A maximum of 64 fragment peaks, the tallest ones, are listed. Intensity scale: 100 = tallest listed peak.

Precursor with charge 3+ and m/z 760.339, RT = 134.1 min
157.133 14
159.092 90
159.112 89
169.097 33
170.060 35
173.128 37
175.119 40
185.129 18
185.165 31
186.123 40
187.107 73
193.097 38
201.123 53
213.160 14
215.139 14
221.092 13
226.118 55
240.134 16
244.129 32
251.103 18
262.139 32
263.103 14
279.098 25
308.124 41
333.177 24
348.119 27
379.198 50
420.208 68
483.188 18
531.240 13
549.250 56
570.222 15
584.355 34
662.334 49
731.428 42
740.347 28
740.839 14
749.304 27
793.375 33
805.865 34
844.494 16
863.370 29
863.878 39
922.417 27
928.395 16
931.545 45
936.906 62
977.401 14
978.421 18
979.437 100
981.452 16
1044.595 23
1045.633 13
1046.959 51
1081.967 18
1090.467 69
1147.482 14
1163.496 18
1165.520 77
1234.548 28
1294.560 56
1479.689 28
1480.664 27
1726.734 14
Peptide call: VSGYFDMGKEWGEMLESADK (0.99)
PTMs: none | Monoisotopic mass: 2277.9922 Da | Backbone bonds with an ion: 17 of 19
Fragment matches:
y9	979.437
immonium W	159.092
a2	159.112
y10	1165.520
b2	187.107
y19²⁺	1090.467
y4	420.208
y16²⁺	936.906
y5	549.250
y11	1294.560
b3-H2O	226.118
y18²⁺	1046.959
y6	662.334
int. SGY	308.124
int. GK	186.123
y15²⁺ isotope	863.878
int. GY-CO	193.097
y14²⁺	805.865
y7	793.375
b2-H2O	169.097
y2	262.139
b3	244.129
y15²⁺	863.370
y13²⁺	740.347
y13	1479.689
y8	922.417
y3	333.177
int. GYFD	483.188
y16-NH3²⁺	928.395
int. FD	263.103
int. GY	221.092
y5-H2O	531.240

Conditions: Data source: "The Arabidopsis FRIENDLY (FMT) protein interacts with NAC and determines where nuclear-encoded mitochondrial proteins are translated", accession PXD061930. Sample organism: Arabidopsis thaliana. Sample conditions: material: seedlings; time: 8 days growth, 6 h biotin labelling; medium: liquid medium; extract: streptavidin-purified biotinylated proteins, on-bead trypsin digest. Cleavage enzyme: trypsin. Acquired on Q Exactive Plus.